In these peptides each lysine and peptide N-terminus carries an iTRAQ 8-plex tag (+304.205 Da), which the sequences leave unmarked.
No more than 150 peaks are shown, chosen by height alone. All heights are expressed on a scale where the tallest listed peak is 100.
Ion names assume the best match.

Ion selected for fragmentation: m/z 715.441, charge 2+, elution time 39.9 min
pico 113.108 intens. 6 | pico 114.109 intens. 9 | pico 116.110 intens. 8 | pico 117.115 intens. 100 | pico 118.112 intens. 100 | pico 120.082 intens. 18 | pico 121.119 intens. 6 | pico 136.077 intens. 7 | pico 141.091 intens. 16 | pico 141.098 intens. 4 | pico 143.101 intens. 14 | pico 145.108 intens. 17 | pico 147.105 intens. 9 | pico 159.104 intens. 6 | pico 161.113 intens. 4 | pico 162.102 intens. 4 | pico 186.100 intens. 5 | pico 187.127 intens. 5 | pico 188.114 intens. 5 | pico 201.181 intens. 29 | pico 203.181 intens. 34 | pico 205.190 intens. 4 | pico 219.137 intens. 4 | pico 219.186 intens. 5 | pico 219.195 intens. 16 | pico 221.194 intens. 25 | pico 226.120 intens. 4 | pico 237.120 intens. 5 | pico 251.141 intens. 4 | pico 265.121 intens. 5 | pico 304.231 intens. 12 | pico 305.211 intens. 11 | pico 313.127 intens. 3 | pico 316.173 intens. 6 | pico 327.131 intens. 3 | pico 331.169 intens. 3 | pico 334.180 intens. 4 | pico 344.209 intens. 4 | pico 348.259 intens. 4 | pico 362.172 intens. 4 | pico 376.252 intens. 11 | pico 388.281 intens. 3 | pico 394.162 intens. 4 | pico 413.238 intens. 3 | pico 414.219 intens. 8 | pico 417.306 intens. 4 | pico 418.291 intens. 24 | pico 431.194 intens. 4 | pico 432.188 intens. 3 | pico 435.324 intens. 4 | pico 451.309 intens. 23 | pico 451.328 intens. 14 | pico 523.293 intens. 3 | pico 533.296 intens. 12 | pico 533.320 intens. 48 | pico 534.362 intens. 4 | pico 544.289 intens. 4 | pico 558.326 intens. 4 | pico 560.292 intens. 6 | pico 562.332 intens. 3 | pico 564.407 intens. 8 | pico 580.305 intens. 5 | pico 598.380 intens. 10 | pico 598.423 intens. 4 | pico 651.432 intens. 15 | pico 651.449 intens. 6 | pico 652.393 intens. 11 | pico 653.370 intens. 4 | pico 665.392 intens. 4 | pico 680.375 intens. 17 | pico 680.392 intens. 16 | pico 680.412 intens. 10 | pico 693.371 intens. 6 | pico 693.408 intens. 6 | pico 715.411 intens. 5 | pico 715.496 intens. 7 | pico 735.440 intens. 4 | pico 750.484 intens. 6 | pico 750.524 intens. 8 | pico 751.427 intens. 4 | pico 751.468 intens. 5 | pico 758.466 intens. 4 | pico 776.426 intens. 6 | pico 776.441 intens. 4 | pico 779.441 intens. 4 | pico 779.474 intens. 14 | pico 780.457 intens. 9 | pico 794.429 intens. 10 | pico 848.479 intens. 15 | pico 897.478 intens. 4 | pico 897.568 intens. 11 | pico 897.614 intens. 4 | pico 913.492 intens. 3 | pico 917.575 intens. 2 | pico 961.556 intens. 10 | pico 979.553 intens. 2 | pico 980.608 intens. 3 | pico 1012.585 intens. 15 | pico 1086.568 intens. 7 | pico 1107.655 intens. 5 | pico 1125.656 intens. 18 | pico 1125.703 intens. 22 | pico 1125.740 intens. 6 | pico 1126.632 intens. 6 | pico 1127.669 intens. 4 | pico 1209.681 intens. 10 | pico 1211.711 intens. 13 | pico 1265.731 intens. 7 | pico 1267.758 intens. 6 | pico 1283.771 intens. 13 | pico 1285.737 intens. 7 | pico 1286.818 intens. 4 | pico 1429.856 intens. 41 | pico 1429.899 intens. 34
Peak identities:
113.108 → tag reporter
114.109 → tag reporter
116.110 → tag reporter
117.115 → tag reporter
118.112 → tag reporter
121.119 → tag reporter
305.211 → intact tag
362.172 → int(DFV)
418.291 → b1
451.309 → y1
533.320 → b2
564.407 → y2
651.432 → y3
652.393 → a3
680.392 → b3
750.484 → y4
751.468 → a4
779.474 → b4
848.479 → b5-H2O
897.568 → y5
961.556 → b6-H2O
979.553 → b6
1012.585 → y6
Candidate sequences: {"LDFVSLK": "confident"}
Modified residues: only the fixed ones
Theoretical neutral mass: 1428.8802 Da
Bond coverage: 6 of 6
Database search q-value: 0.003
Protein's organism: Thermococcus eurythermalis
Precursor neutral mass: 1428.867 Da
Order taken from the database: none

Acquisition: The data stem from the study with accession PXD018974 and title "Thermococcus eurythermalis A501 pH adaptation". Taxonomy: Thermococcus eurythermalis. Cells lysed in urea/thiourea/CHAPS buffer, reduced, alkylated and acetone-precipitated; trypsin digest; 8-plex iTRAQ labelling; SCX fractionation into 20 fractions; nano-LC C18 reversed-phase, TripleTOF 5600, IDA positive mode. Protein cleavage by trypsin. Note that the instrument was TripleTOF 5600.